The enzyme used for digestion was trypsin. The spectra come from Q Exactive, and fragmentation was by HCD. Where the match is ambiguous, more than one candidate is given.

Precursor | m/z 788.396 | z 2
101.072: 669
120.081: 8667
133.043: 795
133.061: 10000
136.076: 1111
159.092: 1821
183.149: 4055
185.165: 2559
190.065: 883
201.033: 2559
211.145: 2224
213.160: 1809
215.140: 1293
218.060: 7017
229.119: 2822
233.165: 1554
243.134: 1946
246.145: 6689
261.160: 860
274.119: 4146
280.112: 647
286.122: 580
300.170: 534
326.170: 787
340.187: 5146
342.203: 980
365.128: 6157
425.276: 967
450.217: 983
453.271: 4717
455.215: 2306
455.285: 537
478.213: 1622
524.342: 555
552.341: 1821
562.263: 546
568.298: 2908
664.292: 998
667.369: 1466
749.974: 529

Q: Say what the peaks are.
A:
y1	133.061
y2	246.145
b2	218.060
b3	365.128
b4	478.213
b5	664.292
y2-NH3	229.119
a2	190.065
a4	450.217
internal-PI-CO	183.149
internal-LV-CO	185.165
internal-PI	211.145
internal-LV	213.160
internal-IE-CO	215.140
internal-FL-CO	233.165
internal-IE	243.134
internal-FL	261.160
internal-LW	300.170
internal-DPI	326.170
internal-PIE	340.187
internal-ELV	342.203
internal-PIEL	453.271
internal-DPIE	455.215
internal-IELV	455.285
internal-PIELV	552.341
internal-FLWD	562.263
imm F	120.081
imm C(cam)	133.043
imm W	159.092

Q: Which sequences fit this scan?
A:
* GC[Carbamidomethyl]FLWDPIELVLN - very strong